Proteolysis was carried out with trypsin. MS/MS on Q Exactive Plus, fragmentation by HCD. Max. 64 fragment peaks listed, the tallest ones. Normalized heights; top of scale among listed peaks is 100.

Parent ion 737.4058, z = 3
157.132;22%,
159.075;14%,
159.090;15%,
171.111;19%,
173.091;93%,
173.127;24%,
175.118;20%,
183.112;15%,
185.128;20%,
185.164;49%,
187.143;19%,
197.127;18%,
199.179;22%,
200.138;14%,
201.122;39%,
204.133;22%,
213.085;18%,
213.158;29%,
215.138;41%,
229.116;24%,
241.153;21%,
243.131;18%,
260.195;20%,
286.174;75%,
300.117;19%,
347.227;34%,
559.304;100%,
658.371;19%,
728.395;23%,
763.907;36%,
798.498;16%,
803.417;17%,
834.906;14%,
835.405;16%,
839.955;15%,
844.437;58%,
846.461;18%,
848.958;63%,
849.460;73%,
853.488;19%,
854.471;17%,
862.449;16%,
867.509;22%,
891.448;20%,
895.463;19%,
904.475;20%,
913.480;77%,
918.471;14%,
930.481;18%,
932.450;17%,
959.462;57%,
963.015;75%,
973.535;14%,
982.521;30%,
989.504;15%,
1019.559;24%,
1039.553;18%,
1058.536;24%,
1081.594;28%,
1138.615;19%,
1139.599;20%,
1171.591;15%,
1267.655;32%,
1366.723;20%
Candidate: TAIVEGLAQRIVN(deam)GEVPDSLK 99%
Modifications: deamidation on N13; Formula: C96H164N26O33; Calculated mass: 2209.1954 Da; Intensity explained: 64%; Bonds covered: 13 of 20; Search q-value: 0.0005; Measured neutral mass: 2209.196 Da; Order not fixed by the main ion series: T1-A2, G6-L7, Q9-I11, G14-E15, P17-D18, L20-K21
Fragment assignments:
y5: 559.304
b2: 173.091
y17++: 913.480
y18++: 963.015
b3: 286.174
y16++ 13C: 849.460
y16++: 848.958
y8: 844.437
y9: 959.462
internal IV-CO: 185.164
internal SL: 201.122
y14++: 763.907
y3: 347.227
internal IV: 213.158
y10: 1058.536
internal SL-CO: 173.127
internal VE: 229.116
y19++: 1019.559
y13++: 728.395
internal AI-CO: 157.132
y17-H2O++: 904.475
y2: 260.195
internal AI: 185.128
y6: 658.371
internal GL: 171.111
internal PDS: 300.117
internal VP: 197.127
internal PD: 213.085
y16-H2O++: 839.955
internal SL-H2O: 183.112